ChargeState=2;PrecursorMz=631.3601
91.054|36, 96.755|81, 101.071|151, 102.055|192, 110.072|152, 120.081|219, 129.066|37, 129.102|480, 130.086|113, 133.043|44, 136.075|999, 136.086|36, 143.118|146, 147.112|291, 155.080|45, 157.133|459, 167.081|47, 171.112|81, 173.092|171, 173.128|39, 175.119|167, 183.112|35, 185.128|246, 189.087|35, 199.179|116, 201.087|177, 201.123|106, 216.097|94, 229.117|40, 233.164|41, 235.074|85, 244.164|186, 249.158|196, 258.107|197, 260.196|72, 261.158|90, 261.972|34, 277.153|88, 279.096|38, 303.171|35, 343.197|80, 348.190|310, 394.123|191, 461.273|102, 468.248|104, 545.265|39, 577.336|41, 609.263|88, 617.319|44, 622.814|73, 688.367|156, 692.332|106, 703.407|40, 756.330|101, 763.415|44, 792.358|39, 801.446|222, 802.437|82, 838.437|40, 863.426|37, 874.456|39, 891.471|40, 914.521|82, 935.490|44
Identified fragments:
129.102	y1-H2O
130.086	y1-NH3
136.075	imm Y
147.112	y1
157.133	a2
185.128	b2
244.164	y2
348.190	b3
461.273	b4
617.319	y6
688.367	y7
801.446	y8
914.521	y9
Proposed sequence: ALYLIATNGTPK
Confidence: 0.99
Mods: none; Molecular formula: C58H96N14O17; Precursor error: -1.7 ppm; Intensity explained: 46%; Cleavages seen: 7 of 11; Protein: non-specific serine/threonine protein kinase (TRIADDRAFT_52215, B3RM32); Stretches of unproven order: A1-L2, T7-T10

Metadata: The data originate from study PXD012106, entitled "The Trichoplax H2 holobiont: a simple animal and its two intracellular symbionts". The biological material was derived from Trichoplax sp. H2. Sample details: material: whole animals. Proteins were proteolysed with trypsin. The measurements used Q Exactive as the mass spectrometer and HCD for fragmentation.